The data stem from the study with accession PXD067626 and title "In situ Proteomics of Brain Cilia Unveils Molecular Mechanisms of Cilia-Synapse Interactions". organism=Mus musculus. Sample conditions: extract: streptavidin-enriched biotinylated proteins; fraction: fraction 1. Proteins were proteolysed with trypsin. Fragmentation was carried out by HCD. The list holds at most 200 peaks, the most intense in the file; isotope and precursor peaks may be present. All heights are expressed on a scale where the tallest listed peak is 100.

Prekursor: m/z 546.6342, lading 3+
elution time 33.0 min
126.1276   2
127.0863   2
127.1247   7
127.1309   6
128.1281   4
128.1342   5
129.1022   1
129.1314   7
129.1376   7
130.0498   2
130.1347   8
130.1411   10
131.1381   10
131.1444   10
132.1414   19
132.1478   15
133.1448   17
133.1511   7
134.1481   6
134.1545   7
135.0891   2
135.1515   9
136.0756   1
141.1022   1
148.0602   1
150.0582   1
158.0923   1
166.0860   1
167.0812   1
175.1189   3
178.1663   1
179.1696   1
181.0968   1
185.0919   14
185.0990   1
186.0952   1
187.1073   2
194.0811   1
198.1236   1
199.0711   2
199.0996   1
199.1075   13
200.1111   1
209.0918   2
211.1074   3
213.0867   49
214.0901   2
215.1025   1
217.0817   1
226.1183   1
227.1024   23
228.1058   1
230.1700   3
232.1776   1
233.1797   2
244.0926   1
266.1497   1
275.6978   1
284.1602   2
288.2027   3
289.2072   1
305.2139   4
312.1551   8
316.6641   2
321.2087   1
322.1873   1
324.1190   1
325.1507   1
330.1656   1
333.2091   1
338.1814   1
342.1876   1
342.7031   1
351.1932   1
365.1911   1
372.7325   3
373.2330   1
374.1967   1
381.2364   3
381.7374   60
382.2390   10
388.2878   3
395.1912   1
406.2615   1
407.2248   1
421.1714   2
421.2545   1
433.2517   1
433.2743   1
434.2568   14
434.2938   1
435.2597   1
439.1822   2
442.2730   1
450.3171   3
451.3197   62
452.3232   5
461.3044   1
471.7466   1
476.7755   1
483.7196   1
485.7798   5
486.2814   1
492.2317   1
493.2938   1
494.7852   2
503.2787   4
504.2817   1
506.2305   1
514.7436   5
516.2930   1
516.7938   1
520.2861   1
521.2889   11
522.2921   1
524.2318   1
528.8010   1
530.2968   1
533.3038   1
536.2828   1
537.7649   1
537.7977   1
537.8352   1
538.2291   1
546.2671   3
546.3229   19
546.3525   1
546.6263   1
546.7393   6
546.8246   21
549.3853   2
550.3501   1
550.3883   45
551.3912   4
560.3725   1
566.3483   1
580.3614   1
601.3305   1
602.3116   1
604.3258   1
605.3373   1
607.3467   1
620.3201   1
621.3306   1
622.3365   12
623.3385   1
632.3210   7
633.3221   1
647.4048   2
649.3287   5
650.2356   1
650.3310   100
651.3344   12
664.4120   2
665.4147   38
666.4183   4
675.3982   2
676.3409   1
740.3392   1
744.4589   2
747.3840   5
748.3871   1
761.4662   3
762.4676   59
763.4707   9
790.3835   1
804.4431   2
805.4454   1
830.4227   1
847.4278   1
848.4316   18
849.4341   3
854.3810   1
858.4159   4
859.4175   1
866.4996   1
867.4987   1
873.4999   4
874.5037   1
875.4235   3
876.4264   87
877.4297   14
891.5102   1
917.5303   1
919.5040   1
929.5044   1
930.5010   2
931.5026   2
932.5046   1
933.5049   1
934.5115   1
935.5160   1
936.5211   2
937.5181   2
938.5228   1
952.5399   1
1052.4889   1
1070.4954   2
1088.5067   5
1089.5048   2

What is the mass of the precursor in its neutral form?
Evaluating 3 × (m/z − 1.00728) gives 1636.881 Da.

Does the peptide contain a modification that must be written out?
Yes. The peptide carries the following: a TMTpro tag on the N-terminus and a TMTpro tag on K9.

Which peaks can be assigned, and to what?
y1 +K[+304.2071] 451.3197, y2 +V 550.3883, y2++ 275.6978, y3 +D 665.4147, y3++ 333.2091, y4 +P 762.4676, y4++ 381.7374, y5 +E 891.5102, y6++ +P 494.7852, b1 +[+304.2071]-E 434.2568, b2 +S 521.2889, b3 +E 650.3310, b4 +P 747.3840, b5 +E 876.4264, b7 +PD 1088.5067, y1-NH3 434.2938, y3-H2O 647.4048, y4-H2O 744.4589, y4-H2O++ 372.7325, y5-H2O 873.4999, y6-H2O++ 485.7798, b2-H2O 503.2787, b3-H2O 632.3210, b5-H2O 858.4159, b7-H2O 1070.4954, a1 406.2615, a2 493.2938, a3 622.3365, a5 848.4316, internal PD-CO 185.0919, internal DV-CO 187.1073, internal SE-H2O 199.0711, internal EP-CO 199.1075, internal EP-H2O 209.0918, internal PD 213.0867, internal DV 215.1025, internal SE 217.0817, internal EP 227.1024, internal PDV 312.1551, internal PEPD 439.1822, tag ion 305.2139, reporter 126.1276, reporter 127.1247, reporter 127.1309, reporter 128.1281, reporter 128.1342, reporter 129.1314, reporter 129.1376, reporter 130.1347, reporter 130.1411, reporter 131.1381, reporter 131.1444, reporter 132.1414, reporter 132.1478, reporter 133.1448, reporter 133.1511, reporter 134.1481, reporter 134.1545, reporter 135.1515, internal PD-CO iso1 186.0952, internal EP-CO iso1 200.1111, internal PD iso1 214.0901, internal EP iso1 228.1058, y4-H2O++ iso1 373.2330, y4++ iso1 382.2390, b1 iso1 435.2597, y1 iso1 452.3232, y6-H2O++ iso1 486.2814, b2-H2O iso1 504.2817, b2 iso1 522.2921, y2 iso1 551.3912, a3 iso1 623.3385, b3-H2O iso1 633.3221, b3 iso1 651.3344, y3 iso1 666.4183, b4 iso1 748.3871, y4 iso1 763.4707, a5 iso1 849.4341, b5-H2O iso1 859.4175, y5-H2O iso1 874.5037, b5 iso1 877.4297, b7 iso1 1089.5048

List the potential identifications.
[+304.2071]-ESEPEPDVK[+304.2071] (confidence 99%)